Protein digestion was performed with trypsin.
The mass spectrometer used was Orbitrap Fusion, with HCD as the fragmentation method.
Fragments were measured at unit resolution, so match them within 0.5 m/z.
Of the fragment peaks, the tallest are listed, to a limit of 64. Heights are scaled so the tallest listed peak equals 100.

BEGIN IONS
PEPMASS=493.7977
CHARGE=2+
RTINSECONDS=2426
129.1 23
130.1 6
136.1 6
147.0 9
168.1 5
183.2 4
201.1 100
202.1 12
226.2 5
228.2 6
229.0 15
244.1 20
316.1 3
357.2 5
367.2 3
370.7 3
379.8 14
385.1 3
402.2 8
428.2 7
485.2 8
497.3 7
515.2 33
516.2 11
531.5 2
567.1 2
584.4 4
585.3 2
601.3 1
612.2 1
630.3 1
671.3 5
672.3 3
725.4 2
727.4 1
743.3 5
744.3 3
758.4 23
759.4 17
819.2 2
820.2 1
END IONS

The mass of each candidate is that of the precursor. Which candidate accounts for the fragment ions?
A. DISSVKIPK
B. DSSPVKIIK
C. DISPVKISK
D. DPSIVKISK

Answer: A
b and y ions matched: 12 for A, 2 for B, 6 for C and 1 for D.

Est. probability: 99%
Ions assigned:
201.1 a2
758.4 y7
129.1 y1-H2O
244.1 y2
229.0 b2
379.8 y7^2
147.0 y1
743.3 b7
226.2 y2-H2O
671.3 y6
357.2 y3
584.4 y5
385.1 b4-H2O
316.1 b3
672.3 y6 13C
744.3 b7 13C
725.4 b7-H2O
630.3 b6